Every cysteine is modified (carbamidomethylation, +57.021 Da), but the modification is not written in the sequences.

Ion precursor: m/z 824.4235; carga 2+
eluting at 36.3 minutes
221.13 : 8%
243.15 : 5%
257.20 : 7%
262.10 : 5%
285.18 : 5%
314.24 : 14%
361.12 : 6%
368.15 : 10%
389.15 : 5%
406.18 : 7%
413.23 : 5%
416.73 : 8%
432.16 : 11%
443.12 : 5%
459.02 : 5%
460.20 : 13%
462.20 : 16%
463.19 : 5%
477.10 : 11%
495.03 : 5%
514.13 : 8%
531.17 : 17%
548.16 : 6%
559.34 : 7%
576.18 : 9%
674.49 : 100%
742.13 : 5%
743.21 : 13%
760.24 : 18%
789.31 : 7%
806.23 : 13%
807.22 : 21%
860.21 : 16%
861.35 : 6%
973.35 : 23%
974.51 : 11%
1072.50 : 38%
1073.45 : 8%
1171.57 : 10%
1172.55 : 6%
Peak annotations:
221.13 → b2
262.10 → y2
361.12 → y3
389.15 → b4-NH3
406.18 → b4
459.02 → b5-H2O
460.20 → b5-NH3
462.20 → y4
463.19 → y4 isotope
477.10 → b5
548.16 → a6
576.18 → b6
674.49 → y6
743.21 → y15++
789.31 → y7
860.21 → y8
861.35 → y8 isotope
973.35 → y9
1072.50 → y10
1073.45 → y10 isotope
1171.57 → y11
1172.55 → y11 isotope
Possible identities: {"YGANAVVIADPDTVSR": "99%"}
Modified residues: none | Calculated monoisotopic mass: 1646.8264 Da | Share of listed intensity explained: 65% | Bond coverage: 12 of 15 | Precursor neutral mass: 1646.832 Da | Stretches of unproven order: A3-N4, P11-D12, S15-R16

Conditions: Sample from Bacillus subtilis subsp. subtilis NCIB 3610 = ATCC 6051 = DSM 10. Conditions of this sample: strain: NCIB 3610; material: pellicle biofilm cells; time: 32 h. The digest was prepared with trypsin. Note that fragmentation was by HCD. Expect fragment mass errors of up to 0.5 m/z.